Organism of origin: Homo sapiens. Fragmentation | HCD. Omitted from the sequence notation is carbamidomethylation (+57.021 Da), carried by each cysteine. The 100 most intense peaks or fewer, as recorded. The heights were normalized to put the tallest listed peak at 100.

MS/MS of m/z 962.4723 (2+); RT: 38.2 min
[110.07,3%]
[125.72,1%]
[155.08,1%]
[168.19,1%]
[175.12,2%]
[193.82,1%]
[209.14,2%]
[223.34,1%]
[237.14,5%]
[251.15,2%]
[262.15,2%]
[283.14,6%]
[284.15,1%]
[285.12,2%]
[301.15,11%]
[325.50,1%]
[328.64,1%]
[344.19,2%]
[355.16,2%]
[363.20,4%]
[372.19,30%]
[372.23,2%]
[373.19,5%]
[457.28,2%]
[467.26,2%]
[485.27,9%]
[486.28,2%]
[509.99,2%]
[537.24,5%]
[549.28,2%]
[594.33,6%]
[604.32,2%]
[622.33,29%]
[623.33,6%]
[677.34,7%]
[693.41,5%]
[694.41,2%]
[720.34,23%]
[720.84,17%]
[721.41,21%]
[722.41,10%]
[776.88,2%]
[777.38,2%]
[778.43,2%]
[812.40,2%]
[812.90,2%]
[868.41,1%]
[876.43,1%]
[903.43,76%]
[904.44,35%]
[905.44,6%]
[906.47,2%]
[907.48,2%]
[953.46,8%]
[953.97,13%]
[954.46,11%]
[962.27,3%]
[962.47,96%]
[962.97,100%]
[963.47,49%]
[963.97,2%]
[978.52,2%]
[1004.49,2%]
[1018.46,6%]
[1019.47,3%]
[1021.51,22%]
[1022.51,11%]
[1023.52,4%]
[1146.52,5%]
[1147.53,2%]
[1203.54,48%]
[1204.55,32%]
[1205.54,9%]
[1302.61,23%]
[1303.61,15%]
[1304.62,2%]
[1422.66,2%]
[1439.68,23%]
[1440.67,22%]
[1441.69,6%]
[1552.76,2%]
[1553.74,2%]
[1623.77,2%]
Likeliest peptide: ATQAIHVGQDPEQWTSR
Conf.: near certain
Monoisotopic mass: 1922.9235 Da
Mass error: +3.4 ppm
Explained intensity: 94%
Bonds covered: 14 of 16
From protein: Cystathionine gamma-lyase (CTH, P32929)
Observed mass: 1922.930 Da
Stretches of unproven order: A1-T2, P11-E12
Fragment assignments: 175.12 y1; 262.15 y2; 363.20 y3; 549.28 y4; 677.34 y5; 903.43 y7; 1018.46 y8; 1146.52 y9; 1203.54 y10; 1302.61 y11; 1439.68 y12; 720.34 y12^2; 1552.76 y13; 776.88 y13^2; 812.40 y14^2; 876.43 y15^2; 301.15 b3; 372.19 b4; 485.27 b5; 622.33 b6; 721.41 b7; 778.43 b8; 906.47 b9; 1021.51 b10; 1422.66 y12-NH3; 155.08 b2-H2O; 283.14 b3-H2O; 355.16 b4-NH3; 467.26 b5-H2O; 604.32 b6-H2O; 1004.49 b10-NH3; 344.19 a4; 457.28 a5; 594.33 a6; 693.41 a7; 953.46 precursor-H2O^2; 953.97 precursor-NH3^2; 962.47 precursor^2; 209.14 int. HV-CO; 237.14 int. HV; 251.15 int. IH; 110.07 imm. H; 284.15 b3-H2O 13C; 373.19 b4 13C; 486.28 b5 13C; 623.33 b6 13C; 694.41 a7 13C; 720.84 y12^2 13C; 777.38 y13^2 13C; 812.90 y14^2 13C; 904.44 y7 13C; 905.44 y7 13C2; 954.46 precursor-NH3^2 13C; 962.97 precursor^2 13C; 963.47 precursor^2 13C2; 963.97 precursor^2 13C3; 1019.47 y8 13C; 1022.51 b10 13C; 1147.53 y9 13C; 1204.55 y10 13C; 1303.61 y11 13C; 1304.62 y11 13C2; 1440.67 y12 13C; 1441.69 y12 13C2